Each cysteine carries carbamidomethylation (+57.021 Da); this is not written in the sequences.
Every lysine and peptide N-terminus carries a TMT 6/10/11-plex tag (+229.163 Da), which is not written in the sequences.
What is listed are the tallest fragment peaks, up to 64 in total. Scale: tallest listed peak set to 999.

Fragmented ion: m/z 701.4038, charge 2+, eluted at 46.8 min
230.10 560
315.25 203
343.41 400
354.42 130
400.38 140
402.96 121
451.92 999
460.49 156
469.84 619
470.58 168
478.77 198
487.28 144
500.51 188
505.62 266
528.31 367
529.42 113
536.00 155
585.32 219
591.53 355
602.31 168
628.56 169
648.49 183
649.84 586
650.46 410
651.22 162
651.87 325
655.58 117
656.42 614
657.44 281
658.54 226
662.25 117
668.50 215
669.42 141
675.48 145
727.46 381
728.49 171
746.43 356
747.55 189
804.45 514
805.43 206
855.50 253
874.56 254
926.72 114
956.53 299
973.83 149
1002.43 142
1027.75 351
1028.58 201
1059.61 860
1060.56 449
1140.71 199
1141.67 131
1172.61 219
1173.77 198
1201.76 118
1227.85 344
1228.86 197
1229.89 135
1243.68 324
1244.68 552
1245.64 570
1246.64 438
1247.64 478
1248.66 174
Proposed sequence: LGQQAQTALSR [99%]
Modified residues: only the fixed ones
Monoisotopic mass: 1400.7939 Da
Mass error: -0.6 ppm
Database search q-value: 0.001
Precursor neutral mass: 1400.793 Da
Order taken from the database: none
What each peak is: {"a1": 315.25, "b1": 343.41, "b2": 400.38, "a3": 500.51, "b3": 528.31, "b3 iso1": 529.42, "b4": 656.42, "y6": 675.48, "b5": 727.46, "b5 iso1": 728.49, "y7": 746.43, "y7 iso1": 747.55, "b6": 855.50, "y8": 874.56, "b7": 956.53, "y9": 1002.43, "b8": 1027.75, "b8 iso1": 1028.58, "y10": 1059.61, "y10 iso1": 1060.56, "b9": 1140.71, "b9 iso1": 1141.67, "b10": 1227.85, "b10 iso1": 1228.86}

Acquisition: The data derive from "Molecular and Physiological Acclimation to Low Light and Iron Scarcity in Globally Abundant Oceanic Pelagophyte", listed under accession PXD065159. The sample was taken from Pelagomonas calceolata. The sample: strain: CCMP1756; material: cells; medium: Aquil synthetic seawater; mixed conditions: iron replete, deplete and resupply at high and low light, day and night, plus pooled reference; fraction: 10. The enzyme used for digestion was trypsin. For these measurements the instrument was LTQ Orbitrap Velos and fragmentation was done by CID. MS2 resolution: low (0.5 m/z tolerance).